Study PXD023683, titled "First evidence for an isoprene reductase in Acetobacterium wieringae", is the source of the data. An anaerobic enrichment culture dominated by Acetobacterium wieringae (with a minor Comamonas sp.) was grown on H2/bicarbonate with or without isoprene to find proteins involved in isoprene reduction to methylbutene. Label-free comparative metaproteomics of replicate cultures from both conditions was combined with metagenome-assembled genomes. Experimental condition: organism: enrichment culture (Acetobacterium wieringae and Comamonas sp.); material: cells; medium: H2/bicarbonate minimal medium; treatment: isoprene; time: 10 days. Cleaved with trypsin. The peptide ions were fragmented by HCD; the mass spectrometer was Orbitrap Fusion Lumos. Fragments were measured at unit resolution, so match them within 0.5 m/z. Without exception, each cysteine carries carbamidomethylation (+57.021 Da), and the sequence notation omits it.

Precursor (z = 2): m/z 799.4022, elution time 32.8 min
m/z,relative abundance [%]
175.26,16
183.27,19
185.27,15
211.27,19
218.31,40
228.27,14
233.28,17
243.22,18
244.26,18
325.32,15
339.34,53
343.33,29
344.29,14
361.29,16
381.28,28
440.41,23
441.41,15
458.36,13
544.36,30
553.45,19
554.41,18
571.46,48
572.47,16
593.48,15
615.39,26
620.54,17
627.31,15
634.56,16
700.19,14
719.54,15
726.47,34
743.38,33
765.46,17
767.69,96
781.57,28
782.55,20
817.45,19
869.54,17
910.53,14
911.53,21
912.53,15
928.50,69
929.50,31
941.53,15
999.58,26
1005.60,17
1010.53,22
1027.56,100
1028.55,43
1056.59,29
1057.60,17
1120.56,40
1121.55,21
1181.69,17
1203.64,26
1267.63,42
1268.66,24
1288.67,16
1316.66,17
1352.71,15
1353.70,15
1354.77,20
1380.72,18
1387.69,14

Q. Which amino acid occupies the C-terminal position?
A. It is leucine or isoleucine (L/I).

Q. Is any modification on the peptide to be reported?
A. Modifications to report: none.

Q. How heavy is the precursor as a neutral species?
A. The m/z less the proton mass (1.00728), all multiplied by 2, is 1596.790 Da.

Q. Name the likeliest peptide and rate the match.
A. NEHYAQGQVPLQTL (confidence 0.99)

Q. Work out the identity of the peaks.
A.
b9: 1027.56
b8: 928.50
y5: 571.46
b9 13C: 1028.55
b6-NH3: 726.47
b6: 743.38
b8 13C: 929.50
b4: 544.36
y3-H2O: 343.33
b3: 381.28
y7-NH3: 781.57
a9: 999.58
b5: 615.39
b9-NH3: 1010.53
b8-NH3: 911.53
y12: 1354.77
y5-H2O: 553.45
b2: 244.26
y2: 233.28
y3: 361.29
y5 13C: 572.47
b8-NH3 13C: 912.53
b8-H2O: 910.53